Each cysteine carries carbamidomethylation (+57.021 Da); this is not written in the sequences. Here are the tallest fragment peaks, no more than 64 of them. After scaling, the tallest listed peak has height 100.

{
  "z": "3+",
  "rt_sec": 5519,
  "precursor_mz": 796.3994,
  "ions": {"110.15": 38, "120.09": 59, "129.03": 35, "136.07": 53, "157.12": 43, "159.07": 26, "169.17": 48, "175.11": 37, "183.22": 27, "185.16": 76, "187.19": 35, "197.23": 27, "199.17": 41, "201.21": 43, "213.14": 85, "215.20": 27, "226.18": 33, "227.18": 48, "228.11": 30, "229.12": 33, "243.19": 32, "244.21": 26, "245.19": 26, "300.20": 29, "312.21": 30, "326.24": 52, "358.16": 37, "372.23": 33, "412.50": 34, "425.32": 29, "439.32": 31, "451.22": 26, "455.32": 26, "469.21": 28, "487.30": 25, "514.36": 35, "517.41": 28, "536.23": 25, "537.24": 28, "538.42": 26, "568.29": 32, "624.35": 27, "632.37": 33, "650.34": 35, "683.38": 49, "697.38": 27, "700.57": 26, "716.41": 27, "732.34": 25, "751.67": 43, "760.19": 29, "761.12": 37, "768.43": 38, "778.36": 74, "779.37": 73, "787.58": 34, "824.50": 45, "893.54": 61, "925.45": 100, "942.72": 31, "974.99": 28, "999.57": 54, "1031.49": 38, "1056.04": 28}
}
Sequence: unknown
Observed mass: 2386.176 Da

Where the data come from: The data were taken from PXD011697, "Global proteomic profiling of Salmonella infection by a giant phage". Peptides were generated by digestion with trypsin. Which instrument? Orbitrap Fusion Lumos. Fragment masses are of low resolution, good to about 0.5 m/z.